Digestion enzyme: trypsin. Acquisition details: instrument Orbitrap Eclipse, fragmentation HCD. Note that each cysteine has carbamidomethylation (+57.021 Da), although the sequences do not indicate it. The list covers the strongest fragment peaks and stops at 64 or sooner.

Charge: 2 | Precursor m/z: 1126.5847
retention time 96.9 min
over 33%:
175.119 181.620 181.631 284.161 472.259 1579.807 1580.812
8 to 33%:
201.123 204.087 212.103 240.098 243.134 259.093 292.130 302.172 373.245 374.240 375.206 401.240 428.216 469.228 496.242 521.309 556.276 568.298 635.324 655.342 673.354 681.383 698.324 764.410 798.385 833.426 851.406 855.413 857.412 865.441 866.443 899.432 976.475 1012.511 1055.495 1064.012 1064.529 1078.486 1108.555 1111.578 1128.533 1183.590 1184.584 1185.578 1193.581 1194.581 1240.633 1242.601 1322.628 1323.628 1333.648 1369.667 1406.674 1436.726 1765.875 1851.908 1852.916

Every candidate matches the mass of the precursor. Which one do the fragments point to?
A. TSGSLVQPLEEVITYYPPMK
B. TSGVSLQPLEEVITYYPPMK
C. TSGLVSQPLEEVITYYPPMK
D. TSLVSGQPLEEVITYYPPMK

D, TSLVSGQPLEEVITYYPPMK.

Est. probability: 99%
Explained peaks: 284.161 -> b3-H2O+, 302.172 -> b3+, 373.245 -> a4+, 375.206 -> y3+, 401.240 -> b4+, 469.228 -> internal PLEE, 472.259 -> y4+, 568.298 -> internal PLEEV, 635.324 -> y5+, 655.342 -> b7-H2O+, 673.354 -> b7+, 681.383 -> internal PLEEVI, 798.385 -> y6+, 899.432 -> y7+, 1111.578 -> y9+, 1240.633 -> b12+, 1369.667 -> y11+, 1579.807 -> y13+, 1580.812 -> y13+ 13C, 1851.908 -> y16+, 1852.916 -> y16+ 13C